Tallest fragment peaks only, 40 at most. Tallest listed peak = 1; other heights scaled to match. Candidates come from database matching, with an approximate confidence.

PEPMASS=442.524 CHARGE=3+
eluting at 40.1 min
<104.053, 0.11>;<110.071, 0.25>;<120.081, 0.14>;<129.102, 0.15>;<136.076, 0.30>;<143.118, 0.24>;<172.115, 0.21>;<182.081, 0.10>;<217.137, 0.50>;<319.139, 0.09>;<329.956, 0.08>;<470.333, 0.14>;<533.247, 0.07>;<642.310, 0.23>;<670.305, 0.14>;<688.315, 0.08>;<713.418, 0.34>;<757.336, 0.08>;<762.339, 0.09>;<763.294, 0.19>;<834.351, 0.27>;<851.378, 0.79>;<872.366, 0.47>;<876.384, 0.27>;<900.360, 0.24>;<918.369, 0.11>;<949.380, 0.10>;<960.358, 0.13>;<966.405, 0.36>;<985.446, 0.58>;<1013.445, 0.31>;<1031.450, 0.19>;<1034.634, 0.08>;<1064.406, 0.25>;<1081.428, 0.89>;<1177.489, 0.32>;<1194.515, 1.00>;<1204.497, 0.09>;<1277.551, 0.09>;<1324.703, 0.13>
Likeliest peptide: MLDDFRDNHY, probability 0.99
Modified residues: none
Backbone bonds with an ion: 6 of 9
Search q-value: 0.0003
Protein: Zinc finger and BTB domain-containing protein 1 (ZBTB1, Q9Y2K1)
Species: Homo sapiens
Stretches of unproven order: F5-N8
Identified fragments: 104.053 is Imm-M, 110.071 is Imm-H, 120.081 is Imm-F, 136.076 is Imm-Y, 182.081 is y1, 217.137 is a2, 319.139 is y2, 533.247 is int. FRDN, 834.351 is y6-NH3, 851.378 is y6, 949.380 is y7-NH3, 966.405 is y7, 1064.406 is y8-NH3, 1081.428 is y8, 1177.489 is y9-NH3, 1194.515 is y9

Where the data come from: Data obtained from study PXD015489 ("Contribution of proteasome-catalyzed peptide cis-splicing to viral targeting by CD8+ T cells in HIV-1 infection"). The sample under study is from Homo sapiens. Sample details: strain: C8166; material: T cell line cells; treatment: uninfected; extract: HLA class I-bound peptides (W6/32 immunoprecipitation). The peptides were analyzed without enzymatic digestion. Run on Orbitrap Fusion Lumos.